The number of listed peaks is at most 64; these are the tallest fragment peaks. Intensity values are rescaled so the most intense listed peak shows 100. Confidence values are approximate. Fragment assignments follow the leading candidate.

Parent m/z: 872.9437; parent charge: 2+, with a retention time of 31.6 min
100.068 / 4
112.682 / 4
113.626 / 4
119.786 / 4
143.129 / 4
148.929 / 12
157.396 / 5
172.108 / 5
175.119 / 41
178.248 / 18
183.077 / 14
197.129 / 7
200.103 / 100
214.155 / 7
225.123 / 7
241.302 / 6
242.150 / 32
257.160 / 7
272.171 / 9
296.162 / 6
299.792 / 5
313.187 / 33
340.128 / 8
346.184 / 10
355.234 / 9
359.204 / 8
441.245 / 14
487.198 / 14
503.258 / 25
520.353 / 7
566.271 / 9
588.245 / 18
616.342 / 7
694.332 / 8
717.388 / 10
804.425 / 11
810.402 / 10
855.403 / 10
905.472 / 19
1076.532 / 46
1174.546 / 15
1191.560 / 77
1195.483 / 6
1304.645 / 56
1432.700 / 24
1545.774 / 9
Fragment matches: 200.10 b2; 1191.56 y12; 1304.65 y13; 1076.53 y11; 175.12 y1; 313.19 b3; 242.15 QI internal; 503.26 y5; 1432.70 y14; 905.47 y9; 441.25 b4; 183.08 b2-NH3; 804.43 y8; 717.39 y7; 355.23 IQI internal; 1545.77 y15; 272.17 y2; 359.20 y3; 616.34 y6; 214.16 QI-CO internal; 296.16 b3-NH3; 172.11 a2
Best match: AQIQIN[Deamidated]GNTSTLGSSPR (confidence 99%)
Mods: deamidation on N6
Elemental formula: C71H121N23O28
Calculated monoisotopic mass: 1743.8751 Da
Precursor error: -1.3 ppm
Cleavages seen: 13 of 16
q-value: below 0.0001
Precursor neutral mass: 1743.873 Da
Order taken from the database: A1-Q2, G7-N8, G13-S14

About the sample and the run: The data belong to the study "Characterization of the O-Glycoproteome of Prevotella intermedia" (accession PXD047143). Organism: Prevotella intermedia ATCC 25611 = DSM 20706. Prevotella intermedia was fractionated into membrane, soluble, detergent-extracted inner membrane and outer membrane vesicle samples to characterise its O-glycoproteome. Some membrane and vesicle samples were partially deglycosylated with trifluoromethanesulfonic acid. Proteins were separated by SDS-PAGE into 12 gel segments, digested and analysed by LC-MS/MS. Sample conditions: strain: ATCC 25611. enzyme=trypsin. Note that the instrument was Orbitrap Fusion Lumos.